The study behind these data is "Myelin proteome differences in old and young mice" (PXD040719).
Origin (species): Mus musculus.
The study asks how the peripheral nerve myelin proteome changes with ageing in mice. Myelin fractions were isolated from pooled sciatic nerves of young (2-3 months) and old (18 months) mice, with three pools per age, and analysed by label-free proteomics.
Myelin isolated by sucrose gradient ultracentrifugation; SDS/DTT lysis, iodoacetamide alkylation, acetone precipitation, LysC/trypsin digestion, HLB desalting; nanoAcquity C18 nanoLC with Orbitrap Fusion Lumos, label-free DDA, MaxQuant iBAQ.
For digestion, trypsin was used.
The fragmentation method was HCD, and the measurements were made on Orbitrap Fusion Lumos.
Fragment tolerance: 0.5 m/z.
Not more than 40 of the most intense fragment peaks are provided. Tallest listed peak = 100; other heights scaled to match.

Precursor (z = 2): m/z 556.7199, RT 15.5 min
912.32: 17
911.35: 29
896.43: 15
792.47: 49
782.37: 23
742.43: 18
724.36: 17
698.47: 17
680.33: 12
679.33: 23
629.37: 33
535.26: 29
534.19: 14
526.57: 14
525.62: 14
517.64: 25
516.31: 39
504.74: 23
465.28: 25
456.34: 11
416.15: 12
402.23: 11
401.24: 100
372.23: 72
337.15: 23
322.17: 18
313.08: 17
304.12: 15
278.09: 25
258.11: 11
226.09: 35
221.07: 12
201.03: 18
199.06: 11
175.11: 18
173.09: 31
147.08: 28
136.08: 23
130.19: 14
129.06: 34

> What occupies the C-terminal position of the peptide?
Arginine, R.

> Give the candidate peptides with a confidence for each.
ESNCYDPER [very high, 99%]

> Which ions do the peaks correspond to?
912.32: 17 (none)
911.35: 29 (none)
896.43: 15 (y7)
792.47: 49 (none)
782.37: 23 (y6)
742.43: 18 (none)
724.36: 17 (none)
698.47: 17 (none)
680.33: 12 (y5 M+1)
679.33: 23 (y5)
629.37: 33 (none)
535.26: 29 (none)
534.19: 14 (none)
526.57: 14 (none)
525.62: 14 (none)
517.64: 25 (none)
516.31: 39 (y4)
504.74: 23 (none)
465.28: 25 (none)
456.34: 11 (none)
416.15: 12 (b4-18)
402.23: 11 (y3 M+1)
401.24: 100 (y3)
372.23: 72 (none)
337.15: 23 (none)
322.17: 18 (none)
313.08: 17 (b3-18)
304.12: 15 (y2)
278.09: 25 (none)
258.11: 11 (none)
226.09: 35 (none)
221.07: 12 (none)
201.03: 18 (none)
199.06: 11 (b2-18)
175.11: 18 (y1)
173.09: 31 (none)
147.08: 28 (none)
136.08: 23 (Imm-Y)
130.19: 14 (none)
129.06: 34 (none)

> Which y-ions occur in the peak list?
y1, y2, y3, y4, y5, y6 and y7.